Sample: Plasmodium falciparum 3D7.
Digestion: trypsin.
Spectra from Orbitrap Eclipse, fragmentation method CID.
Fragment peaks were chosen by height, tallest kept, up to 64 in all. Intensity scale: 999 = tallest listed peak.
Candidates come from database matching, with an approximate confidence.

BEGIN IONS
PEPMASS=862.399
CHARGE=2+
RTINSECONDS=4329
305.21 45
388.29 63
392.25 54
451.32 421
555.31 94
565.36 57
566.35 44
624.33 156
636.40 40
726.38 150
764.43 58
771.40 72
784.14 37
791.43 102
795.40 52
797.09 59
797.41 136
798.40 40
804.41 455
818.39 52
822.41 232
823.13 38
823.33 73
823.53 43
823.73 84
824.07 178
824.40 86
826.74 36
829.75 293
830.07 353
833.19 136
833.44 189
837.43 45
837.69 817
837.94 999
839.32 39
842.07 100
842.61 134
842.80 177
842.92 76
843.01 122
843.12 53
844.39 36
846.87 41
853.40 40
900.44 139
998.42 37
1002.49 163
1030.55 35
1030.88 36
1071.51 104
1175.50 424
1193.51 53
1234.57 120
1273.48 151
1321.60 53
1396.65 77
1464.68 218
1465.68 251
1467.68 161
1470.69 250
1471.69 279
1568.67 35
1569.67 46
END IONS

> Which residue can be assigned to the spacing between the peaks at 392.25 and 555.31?
A residue mass of 163.06, that of tyrosine (Y), matches the observed gap of 163.06.

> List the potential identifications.
1. (tmtpro)-SYS(ph)FEC(cam)DK(tmtpro) (confident)

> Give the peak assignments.
  1175.50 b7-H3PO4
  451.32 y1
  1002.49 y5
  624.33 b3-H3PO4
  1273.48 b7
  726.38 y3
  900.44 b5-H3PO4
  1234.57 y7-H3PO4
  1071.51 y6-H3PO4
  555.31 b2
  771.40 b4-H3PO4
  392.25 b1
  305.21 tag ion
  566.35 y2
  853.40 parent-H2O++
  998.42 b5

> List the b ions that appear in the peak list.
b1, b2, b5 and b7.

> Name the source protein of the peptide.
Inner membrane complex protein 1f, putative (PF3D7_1351700, A0A5K1K988), residues 71 to 78.

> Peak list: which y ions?
y1, y2, y3 and y5.

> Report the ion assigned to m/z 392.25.
The peak at m/z 392.25 is the ion b1, which here means the first residue (S), charge 1+.